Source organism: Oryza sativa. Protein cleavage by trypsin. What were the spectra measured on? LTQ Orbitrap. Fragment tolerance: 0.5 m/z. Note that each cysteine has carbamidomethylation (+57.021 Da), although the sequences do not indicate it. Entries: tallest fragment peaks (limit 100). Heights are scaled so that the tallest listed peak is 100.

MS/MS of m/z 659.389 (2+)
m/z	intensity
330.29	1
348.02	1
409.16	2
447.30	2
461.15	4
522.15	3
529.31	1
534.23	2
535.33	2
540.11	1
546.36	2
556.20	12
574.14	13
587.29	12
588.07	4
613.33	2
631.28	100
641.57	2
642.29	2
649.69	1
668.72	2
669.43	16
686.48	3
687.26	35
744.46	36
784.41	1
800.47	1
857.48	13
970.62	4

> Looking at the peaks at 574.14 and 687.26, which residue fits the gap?
Here the gap is 113.12, a match for leucine or isoleucine (L/I) with its residue mass of 113.08.

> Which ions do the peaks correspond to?
461.15 b_4+, 546.36 a_5+, 556.20 b_5-H2O+, 574.14 b_5+, 631.28 y_6+, 669.43 b_6-H2O+, 687.26 b_6+, 744.46 y_7+, 857.48 y_8+, 970.62 y_9+

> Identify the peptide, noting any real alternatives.
FTVLLLPSGSQR (firm, 99%)

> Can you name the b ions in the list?
b4, b5 and b6.